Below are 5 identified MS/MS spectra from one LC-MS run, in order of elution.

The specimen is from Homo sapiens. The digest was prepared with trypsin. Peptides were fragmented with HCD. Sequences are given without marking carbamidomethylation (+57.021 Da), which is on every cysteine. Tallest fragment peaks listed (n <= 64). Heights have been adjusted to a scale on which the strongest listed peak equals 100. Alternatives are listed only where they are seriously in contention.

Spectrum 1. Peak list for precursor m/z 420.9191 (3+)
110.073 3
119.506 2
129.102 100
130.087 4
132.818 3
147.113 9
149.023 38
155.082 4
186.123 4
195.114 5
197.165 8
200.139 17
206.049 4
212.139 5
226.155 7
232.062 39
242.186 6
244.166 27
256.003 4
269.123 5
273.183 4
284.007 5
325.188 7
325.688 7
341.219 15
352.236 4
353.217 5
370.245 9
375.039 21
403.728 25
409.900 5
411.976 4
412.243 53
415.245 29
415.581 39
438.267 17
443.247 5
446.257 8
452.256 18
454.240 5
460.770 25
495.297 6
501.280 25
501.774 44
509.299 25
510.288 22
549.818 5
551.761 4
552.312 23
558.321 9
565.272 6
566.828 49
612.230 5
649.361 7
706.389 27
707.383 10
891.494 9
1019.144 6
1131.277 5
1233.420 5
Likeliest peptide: KLQGKGPGGPPPK
Posterior probability: 99%
Could also be: nothing close
Bonds covered: 11 of 12; Source protein: Gastrokine-1 (GKN1, Q9NS71); Neutral mass: 1259.735 Da; Order taken from the database: G4-K5
Peak assignments:
147.11  y1
244.17  y2
341.22  y3
438.27  y4
495.30  y5
552.31  y6
649.36  y7
325.19  y7^2+
706.39  y8
891.49  y10
446.26  y10^2+
510.29  y11^2+
566.83  y12^2+
242.19  b2
370.25  b3
412.24  b9^2+
460.77  b10^2+
509.30  b11^2+
129.10  y1-18
130.09  y1-17
226.16  y2-18
501.77  y11-17^2+
558.32  y12-17^2+
352.24  b3-18
353.22  b3-17
403.73  b9-17^2+
452.26  b10-17^2+
415.25  p-17^3+
155.08  internal GP
186.12  internal GK
195.11  internal PP
269.12  internal GPGG
415.58  p-17^3+ 13C

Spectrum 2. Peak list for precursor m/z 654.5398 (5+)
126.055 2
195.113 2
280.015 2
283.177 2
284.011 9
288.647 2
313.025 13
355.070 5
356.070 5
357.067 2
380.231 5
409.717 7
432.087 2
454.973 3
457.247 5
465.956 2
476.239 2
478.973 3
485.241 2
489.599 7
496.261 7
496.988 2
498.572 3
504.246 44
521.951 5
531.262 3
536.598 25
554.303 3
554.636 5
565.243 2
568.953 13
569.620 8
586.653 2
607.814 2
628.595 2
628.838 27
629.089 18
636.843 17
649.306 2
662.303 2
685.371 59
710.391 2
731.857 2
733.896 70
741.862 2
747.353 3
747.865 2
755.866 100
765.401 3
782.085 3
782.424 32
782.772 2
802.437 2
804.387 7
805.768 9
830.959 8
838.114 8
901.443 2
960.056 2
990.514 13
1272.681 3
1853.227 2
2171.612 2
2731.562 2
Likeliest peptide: GRPQGPPQQGGHQQGPPPPPPGKPQGPPPQGGR at M+1
Posterior probability: 90%
Could also be: nothing close
Bonds covered: 11 of 32; Source protein: Salivary acidic proline-rich phosphoprotein 1/2 (PRH1, P02810); Neutral mass: 3267.663 Da (M+1 peak); Order taken from the database: G1-G5, P6-Q8, Q9-Q14, P21-K23, P24-Q25, G26-R33
Peak assignments:
765.40  y8
990.51  y10
1272.68  y13
636.84  y13^2+
685.37  y14^2+
457.25  y14^3+
733.90  y15^2+
489.60  y15^3+
782.42  y16^2+
521.95  y16^3+
554.30  y17^3+
586.65  y18^3+
496.26  b5
409.72  b8^2+
485.24  b14^3+
755.87  b15^2+
504.25  b15^3+
804.39  b16^2+
536.60  b16^3+
568.95  b17^3+
901.44  b18^2+
288.65  b6-17^2+
747.35  b15-17^2+
195.11  internal PP
283.18  internal PGK
380.23  internal PPGK
554.64  y17^3+ 13C

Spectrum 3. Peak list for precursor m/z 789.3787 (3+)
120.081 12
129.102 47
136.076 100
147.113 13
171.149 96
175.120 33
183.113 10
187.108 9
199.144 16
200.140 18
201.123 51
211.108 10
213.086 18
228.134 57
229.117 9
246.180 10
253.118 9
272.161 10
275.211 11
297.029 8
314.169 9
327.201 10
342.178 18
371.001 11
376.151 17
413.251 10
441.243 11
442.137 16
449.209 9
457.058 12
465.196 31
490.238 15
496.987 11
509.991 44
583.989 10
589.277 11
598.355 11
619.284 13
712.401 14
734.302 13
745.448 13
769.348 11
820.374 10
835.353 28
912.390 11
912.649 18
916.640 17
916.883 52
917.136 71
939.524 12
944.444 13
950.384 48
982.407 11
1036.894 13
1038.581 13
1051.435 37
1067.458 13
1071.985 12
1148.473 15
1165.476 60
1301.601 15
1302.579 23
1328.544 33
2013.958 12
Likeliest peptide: LNNVTGIVQVYNTDTDEWER
Posterior probability: 99%
Could also be: nothing close
Bonds covered: 14 of 19; Source protein: Kelch-like protein 26 (KLHL26, Q53HC5); Neutral mass: 2365.114 Da; Order taken from the database: L1-N2, T5-I7, V8-Q9, W18-E19
Peak assignments:
175.12  y1
490.24  y3
619.28  y4
734.30  y5
835.35  y6
950.38  y7
1051.44  y8
1165.48  y9
1328.54  y10
228.13  b2
342.18  b3
441.24  b4
712.40  b7
939.52  b9
1038.58  b10
211.11  b2-17
200.14  a2
413.25  a4
272.16  internal TGI
327.20  internal VQV
136.08  Y immonium

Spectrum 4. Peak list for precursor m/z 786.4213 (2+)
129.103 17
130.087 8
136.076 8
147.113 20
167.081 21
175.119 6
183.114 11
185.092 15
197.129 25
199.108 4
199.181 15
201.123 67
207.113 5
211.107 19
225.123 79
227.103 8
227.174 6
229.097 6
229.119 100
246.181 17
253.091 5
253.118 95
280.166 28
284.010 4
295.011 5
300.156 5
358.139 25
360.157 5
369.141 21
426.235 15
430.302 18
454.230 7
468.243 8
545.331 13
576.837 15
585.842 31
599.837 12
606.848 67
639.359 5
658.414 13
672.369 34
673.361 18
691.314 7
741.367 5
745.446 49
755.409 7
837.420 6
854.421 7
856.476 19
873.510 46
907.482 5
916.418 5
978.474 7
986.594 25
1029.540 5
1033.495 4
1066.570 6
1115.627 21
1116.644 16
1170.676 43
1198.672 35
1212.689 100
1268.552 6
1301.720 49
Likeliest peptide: (+42.01)-EVMPSIQSLDALVK
Posterior probability: 99%
Could also be: nothing close
Bonds covered: 10 of 13; Source protein: Gastrokine-1 (GKN1, Q9NS71); Neutral mass: 1570.828 Da; Order taken from the database: E1-V2, P4-S5, A11-L12
Peak assignments:
147.11  y1
246.18  y2
430.30  y4
545.33  y5
658.41  y6
745.45  y7
873.51  y8
986.59  y9
1170.68  y11
585.84  y11^2+
1301.72  y12
129.10  y1-18
130.09  y1-17
856.48  y8-17
576.84  y11-18^2+
253.12  b2-18
300.16  internal LDA
426.24  internal PSIQ

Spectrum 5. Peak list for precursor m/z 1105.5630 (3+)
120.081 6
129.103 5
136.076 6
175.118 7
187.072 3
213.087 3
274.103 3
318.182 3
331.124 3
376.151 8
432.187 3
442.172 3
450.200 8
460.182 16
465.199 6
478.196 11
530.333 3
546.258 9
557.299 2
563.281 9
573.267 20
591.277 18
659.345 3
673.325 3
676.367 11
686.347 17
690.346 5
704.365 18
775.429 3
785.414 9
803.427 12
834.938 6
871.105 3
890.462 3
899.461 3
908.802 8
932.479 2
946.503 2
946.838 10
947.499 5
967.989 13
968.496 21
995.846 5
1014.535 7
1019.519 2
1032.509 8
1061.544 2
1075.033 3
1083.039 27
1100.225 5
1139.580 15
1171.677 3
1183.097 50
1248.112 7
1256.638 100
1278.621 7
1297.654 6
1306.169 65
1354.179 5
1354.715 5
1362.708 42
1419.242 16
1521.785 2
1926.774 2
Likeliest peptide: SGEGFLLVFSITEHESFTATAEFREQILR
Posterior probability: 99%
Could also be: nothing close
Bonds covered: 14 of 28; Source protein: Ras-related protein Ral-B (RALB, P11234); Neutral mass: 3313.667 Da; Order taken from the database: S1-E3, S16-L28
Peak assignments:
175.12  y1
834.94  y14^2+
899.46  y15^2+
967.99  y16^2+
1032.51  y17^2+
1083.04  y18^2+
1139.58  y19^2+
1183.10  y20^2+
1256.64  y21^2+
1306.17  y22^2+
1362.71  y23^2+
1419.24  y24^2+
1014.54  y26^3+
274.10  b3
331.12  b4
478.20  b5
591.28  b6
704.37  b7
803.43  b8
890.46  y15-18^2+
1248.11  y21-17^2+
1297.65  y22-17^2+
1354.18  y23-17^2+
460.18  b5-18
573.27  b6-18
686.35  b7-18
785.41  b8-18
932.48  b9-18
1019.52  b10-18
450.20  a5
563.28  a6
676.37  a7
187.07  internal GE
318.18  internal GFL
465.20  internal ESFT
120.08  F immonium
968.50  y16^2+ 13C